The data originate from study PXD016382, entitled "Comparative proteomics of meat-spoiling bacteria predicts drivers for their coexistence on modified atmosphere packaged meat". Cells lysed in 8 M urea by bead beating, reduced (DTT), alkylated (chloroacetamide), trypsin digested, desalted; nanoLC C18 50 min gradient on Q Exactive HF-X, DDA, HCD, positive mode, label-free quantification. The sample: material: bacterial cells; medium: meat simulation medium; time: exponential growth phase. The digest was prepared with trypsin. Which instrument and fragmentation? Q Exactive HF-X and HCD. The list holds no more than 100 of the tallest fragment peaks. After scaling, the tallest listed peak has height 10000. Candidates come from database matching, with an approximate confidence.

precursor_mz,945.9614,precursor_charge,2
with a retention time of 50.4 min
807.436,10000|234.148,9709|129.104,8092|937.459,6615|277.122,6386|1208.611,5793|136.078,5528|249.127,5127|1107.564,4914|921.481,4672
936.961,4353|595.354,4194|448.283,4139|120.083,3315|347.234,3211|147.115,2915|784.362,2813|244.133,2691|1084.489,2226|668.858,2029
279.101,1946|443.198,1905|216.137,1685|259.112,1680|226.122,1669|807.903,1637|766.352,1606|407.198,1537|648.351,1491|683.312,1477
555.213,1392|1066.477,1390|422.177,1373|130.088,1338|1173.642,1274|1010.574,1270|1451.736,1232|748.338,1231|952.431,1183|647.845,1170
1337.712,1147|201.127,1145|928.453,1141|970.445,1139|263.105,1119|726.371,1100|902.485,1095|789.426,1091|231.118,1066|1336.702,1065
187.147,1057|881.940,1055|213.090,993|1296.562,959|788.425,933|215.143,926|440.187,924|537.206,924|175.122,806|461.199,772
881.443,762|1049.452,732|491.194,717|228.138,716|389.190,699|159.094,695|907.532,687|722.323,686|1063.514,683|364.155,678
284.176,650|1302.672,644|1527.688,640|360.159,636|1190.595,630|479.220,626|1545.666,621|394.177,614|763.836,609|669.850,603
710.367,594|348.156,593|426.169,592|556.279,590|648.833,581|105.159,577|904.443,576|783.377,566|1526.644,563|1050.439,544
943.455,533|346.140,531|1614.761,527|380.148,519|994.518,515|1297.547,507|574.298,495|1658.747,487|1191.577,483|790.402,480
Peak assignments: imm F at 120.08; y1-18 at 129.10; y1-17 at 130.09; imm Y at 136.08; y1 at 147.12; imm W at 159.09; internal TI-28 at 187.15; internal IS at 201.13; internal PD at 213.09; internal TI at 215.14; y2-18 at 216.14; y2 at 234.15; internal DK at 244.13; a2 at 249.13; b2-18 at 259.11; internal DF at 263.11; b2 at 277.12; internal YD at 279.10; y3 at 347.23; internal PDF at 360.16; internal DFT at 364.16; internal YDK at 407.20; b3-18 at 422.18; internal FYD at 426.17; b3 at 440.19; y4 at 448.28; b4-18 at 537.21; b4 at 555.21; internal PDFTI at 574.30; y5 at 595.35; y11^2+ at 668.86; b5 at 683.31; b11^2+ at 722.32; y12^2+ at 726.37; b12-18^2+ at 763.84; b6-18 at 766.35; b6 at 784.36; y7-18 at 789.43; y7-17 at 790.40; y7 at 807.44; y13^2+ at 807.90; y14^2+ at 881.44; y14^2+ 13C at 881.94; y8 at 921.48; precursor-18^2+ at 936.96; precursor-18^2+ 13C at 937.46; b7-18 at 952.43; b7 at 970.45; b8-18 at 1066.48; b8 at 1084.49; y9 at 1107.56; y10-18 at 1190.60; y10-17 at 1191.58; y10 at 1208.61; b10 at 1296.56; y11 at 1336.70; y11 13C at 1337.71; y12 at 1451.74
Proposed sequence: EFYDKTWNPDFTISK (prob. 99%)
Modifications: none | Formula: C89H123N19O27 | Calculated mass: 1889.8836 Da | Error: +13.0 ppm | Explained intensity: 81% | Backbone bonds with an ion: 13 of 14 | Protein's organism: Brochothrix thermosphacta | Measured neutral mass: 1889.908 Da | Stretches of unproven order: P9-D10